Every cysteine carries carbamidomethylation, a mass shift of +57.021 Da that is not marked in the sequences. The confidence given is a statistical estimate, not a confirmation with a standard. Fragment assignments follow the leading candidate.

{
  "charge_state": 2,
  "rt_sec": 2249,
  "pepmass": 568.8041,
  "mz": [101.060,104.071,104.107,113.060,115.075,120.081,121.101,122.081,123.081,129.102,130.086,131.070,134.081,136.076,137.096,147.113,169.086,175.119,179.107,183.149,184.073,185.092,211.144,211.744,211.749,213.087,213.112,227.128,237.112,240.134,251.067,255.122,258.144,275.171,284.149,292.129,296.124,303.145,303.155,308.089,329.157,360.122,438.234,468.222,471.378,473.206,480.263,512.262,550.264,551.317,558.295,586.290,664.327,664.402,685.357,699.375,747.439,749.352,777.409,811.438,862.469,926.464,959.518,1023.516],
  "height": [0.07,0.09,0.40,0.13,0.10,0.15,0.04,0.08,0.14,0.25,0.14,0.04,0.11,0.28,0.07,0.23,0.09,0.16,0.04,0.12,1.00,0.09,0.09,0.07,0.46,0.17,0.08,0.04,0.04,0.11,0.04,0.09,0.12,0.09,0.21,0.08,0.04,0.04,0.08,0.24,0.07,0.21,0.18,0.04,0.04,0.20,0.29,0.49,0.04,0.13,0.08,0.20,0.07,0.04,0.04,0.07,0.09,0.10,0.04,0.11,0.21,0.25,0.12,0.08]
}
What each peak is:
ion	m/z
y1	147.113
y2	275.171
y3	438.234
y4	551.317
y5	664.402
y6	811.438
y7	926.464
y8	1023.516
y8^2	512.262
b2	211.144
b4	473.206
b5	586.290
b6	699.375
y1-H2O	129.102
y1-NH3	130.086
y2-NH3	258.144
y6-CH4SO	747.439
y7-CH4SO	862.469
y8-CH4SO	959.518
y8-CH4SO^2	480.263
a2	183.149
a5	558.295
internal-PDM[+15.9949]	360.122
internal-PDM[+15.9949]ILY	749.352
immonium Y	136.076
Match: LPDM[+15.9949]ILYQK - 0.99
Modified residues: oxidation on M4 | Error: -1.0 ppm | Share of listed intensity explained: 46% | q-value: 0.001 | Protein match: Vitellogenin 2 (VTG2, A0A8V0Z932) | Taxon: Gallus gallus | Observed mass: 1135.594 Da | Residues whose order the peaks leave open: none

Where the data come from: Conditions of this sample: material: paint reconstruction (mock-up). Protein digestion was performed with trypsin. Fragment ions were generated by HCD.